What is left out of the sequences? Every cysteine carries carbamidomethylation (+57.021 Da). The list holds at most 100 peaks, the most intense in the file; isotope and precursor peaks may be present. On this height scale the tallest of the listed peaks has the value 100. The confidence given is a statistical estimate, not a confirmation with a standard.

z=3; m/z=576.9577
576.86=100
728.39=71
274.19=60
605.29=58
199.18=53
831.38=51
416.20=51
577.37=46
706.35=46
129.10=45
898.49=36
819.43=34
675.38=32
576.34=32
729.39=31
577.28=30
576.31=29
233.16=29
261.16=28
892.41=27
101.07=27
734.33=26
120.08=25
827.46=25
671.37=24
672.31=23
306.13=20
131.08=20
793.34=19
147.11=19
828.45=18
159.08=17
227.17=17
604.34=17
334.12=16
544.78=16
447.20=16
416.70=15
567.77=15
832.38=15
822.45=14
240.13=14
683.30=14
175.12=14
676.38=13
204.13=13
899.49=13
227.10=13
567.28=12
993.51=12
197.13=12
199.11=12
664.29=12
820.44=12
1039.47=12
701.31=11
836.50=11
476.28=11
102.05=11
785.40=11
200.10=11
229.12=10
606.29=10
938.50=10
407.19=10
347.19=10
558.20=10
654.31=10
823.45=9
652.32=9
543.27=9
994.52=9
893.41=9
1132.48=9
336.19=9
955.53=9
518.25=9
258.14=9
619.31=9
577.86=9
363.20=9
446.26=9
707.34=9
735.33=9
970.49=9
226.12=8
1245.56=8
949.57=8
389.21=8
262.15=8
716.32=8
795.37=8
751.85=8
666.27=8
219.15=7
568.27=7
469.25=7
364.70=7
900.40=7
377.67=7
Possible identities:
  IIEKIDADPESEDVR (prob. 99%)
Modifications: none
Formula: C73H121N19O29
Calculated monoisotopic mass: 1727.8578 Da
Share of listed intensity explained: 27%
Cleavages seen: 10 of 14
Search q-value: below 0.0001
Organism: Bacteroides intestinalis
Order not fixed by the main ion series: E3-K4, D6-D8
Peak assignments:
175.12 → y1
274.19 → y2
389.21 → y3
518.25 → y4
605.29 → y5
734.33 → y6
831.38 → y7
416.20 → y7 2+
1132.48 → y10
1245.56 → y11
751.85 → y13 2+
227.17 → b2
898.49 → b8
716.32 → y6-H2O
407.19 → y7-H2O 2+
199.18 → a2
558.20 → int PESED
102.05 → imm E
416.70 → y7 2+ isotope
606.29 → y5 isotope
735.33 → y6 isotope
832.38 → y7 isotope
899.49 → b8 isotope
Likely also present: SAGNFAQLTSR (2+, m/z 576.29): b2 159.08, y2 262.15, y3 363.20, y4 476.28, y5 604.34, y6 675.38, y7 822.45, y9 993.51

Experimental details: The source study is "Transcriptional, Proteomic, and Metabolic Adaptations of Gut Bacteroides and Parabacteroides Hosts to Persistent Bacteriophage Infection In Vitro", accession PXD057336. Enzymatic digestion was performed using trypsin. Peptides were fragmented with HCD and the spectra were recorded on Orbitrap Exploris 480.